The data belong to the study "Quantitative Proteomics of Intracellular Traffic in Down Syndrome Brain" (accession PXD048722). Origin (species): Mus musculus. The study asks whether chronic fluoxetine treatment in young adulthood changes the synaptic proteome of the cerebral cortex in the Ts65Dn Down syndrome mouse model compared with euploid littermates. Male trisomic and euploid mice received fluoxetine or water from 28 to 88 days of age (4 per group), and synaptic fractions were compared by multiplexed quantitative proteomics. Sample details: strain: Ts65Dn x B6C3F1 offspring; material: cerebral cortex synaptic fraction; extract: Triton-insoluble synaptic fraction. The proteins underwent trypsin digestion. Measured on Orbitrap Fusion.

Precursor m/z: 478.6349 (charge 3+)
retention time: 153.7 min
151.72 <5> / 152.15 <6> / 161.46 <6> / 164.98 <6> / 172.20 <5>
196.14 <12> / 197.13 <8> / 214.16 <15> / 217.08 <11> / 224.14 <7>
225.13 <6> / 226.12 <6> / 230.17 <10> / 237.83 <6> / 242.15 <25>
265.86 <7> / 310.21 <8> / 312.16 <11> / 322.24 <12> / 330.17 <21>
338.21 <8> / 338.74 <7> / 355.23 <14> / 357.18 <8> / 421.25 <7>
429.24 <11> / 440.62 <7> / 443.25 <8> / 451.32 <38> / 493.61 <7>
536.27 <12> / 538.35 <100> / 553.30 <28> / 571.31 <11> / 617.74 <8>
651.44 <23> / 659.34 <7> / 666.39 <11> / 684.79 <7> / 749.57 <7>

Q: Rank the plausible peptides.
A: QLITDLVISK[TMTpro], 0.99

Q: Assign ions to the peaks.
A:
a2 214.16
internal TD 217.08
b2-H2O 224.14
b2-NH3 225.13
b2 242.15
internal ITD-H2O 312.16
internal ITD 330.17
b3-NH3 338.21
b3 355.23
internal TDLV 429.24
internal LITD 443.25
y1 451.32
y2 538.35
b5-H2O 553.30
b5 571.31
y3 651.44
b6-H2O 666.39

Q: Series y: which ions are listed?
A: y1, y2 and y3.

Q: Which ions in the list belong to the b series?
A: b2, b3 and b5.